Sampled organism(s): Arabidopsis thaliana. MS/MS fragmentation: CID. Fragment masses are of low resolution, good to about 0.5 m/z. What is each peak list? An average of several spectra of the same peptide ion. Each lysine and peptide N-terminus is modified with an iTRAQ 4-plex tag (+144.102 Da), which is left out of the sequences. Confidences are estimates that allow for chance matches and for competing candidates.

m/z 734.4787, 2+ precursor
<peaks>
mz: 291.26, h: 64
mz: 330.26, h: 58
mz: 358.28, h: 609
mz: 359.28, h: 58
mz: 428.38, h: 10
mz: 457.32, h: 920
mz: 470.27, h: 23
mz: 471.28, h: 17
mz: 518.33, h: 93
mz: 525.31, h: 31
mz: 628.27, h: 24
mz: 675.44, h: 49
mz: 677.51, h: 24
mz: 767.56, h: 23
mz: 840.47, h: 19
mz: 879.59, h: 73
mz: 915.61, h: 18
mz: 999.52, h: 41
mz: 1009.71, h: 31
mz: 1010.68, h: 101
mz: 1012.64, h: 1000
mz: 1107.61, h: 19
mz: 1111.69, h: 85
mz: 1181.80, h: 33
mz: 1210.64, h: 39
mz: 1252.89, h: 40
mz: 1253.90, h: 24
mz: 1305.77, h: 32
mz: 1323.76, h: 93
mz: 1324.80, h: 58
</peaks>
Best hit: AAAVPIVIAINK
Probability correct: 99%
Bond coverage: 7 of 11 | Protein match: Translation initiation factor IF-2, chloroplastic (At1g17220, Q9SHI1) | Position in protein: 602-613
Identified fragments: 457.32 is b4, 358.28 is b3, 518.33 is y3, 879.59 is b8, 291.26 is y1, 330.26 is a3, 359.28 is b3 isotope, 1252.89 is y11, 1181.80 is y10, 1253.90 is y11 isotope